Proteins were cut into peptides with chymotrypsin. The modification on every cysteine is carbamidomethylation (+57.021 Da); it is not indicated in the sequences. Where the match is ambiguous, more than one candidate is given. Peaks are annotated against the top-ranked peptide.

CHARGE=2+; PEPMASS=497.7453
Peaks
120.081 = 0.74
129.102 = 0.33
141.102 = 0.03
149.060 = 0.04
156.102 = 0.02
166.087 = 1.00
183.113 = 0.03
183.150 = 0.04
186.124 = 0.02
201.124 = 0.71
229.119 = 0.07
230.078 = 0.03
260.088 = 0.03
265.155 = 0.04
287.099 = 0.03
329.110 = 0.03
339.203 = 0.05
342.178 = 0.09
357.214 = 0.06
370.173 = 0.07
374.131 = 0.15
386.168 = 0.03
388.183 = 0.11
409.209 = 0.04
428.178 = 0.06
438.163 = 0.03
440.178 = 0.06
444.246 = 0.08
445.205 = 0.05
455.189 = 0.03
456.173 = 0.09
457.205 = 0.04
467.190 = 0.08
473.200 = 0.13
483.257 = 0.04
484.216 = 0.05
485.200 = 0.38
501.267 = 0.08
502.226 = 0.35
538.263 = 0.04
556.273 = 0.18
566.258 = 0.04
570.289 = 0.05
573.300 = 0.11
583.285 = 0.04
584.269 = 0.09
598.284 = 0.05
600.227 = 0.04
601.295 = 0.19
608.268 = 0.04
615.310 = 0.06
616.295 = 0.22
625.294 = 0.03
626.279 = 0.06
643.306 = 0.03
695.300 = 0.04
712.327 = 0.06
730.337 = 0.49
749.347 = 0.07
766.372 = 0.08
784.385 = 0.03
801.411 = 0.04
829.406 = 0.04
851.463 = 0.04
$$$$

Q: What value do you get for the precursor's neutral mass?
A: That works out to 993.476 Da: (m/z − 1.00728) × 2.

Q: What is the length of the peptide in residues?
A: Peptide length = 9 residues.

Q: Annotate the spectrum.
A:
* 166.087 = y1
* 120.081 = imm(F)
* 201.124 = a2
* 730.337 = b7
* 616.295 = b6
* 374.131 = int(SGDN)
* 388.183 = int(KSGD)
* 444.246 = b4
* 766.372 = y7
* 501.267 = b5
* 229.119 = b2
* 749.347 = y7-NH3
* 357.214 = b3
* 712.327 = b7-H2O
* 339.203 = b3-H2O
* 598.284 = b6-H2O
* 801.411 = a8
* 829.406 = b8
* 265.155 = y2
* 483.257 = b5-H2O
* 230.078 = int(DN)
* 287.099 = int(GDN)
* 386.168 = int(GDNV)
* 260.088 = int(SGD)

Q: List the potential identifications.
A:
* DIKSGDNVF - 0.99

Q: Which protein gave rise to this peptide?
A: Acetyl-CoA hydrolase (acer-1, Q18599), residues 49 to 57.

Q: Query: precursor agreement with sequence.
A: The error is -0.7 ppm relative to the theoretical m/z of 497.7456.

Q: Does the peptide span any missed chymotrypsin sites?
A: It has none.

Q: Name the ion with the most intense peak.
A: mz=166.087; ion=y1; description=the last residue (F), charge 1+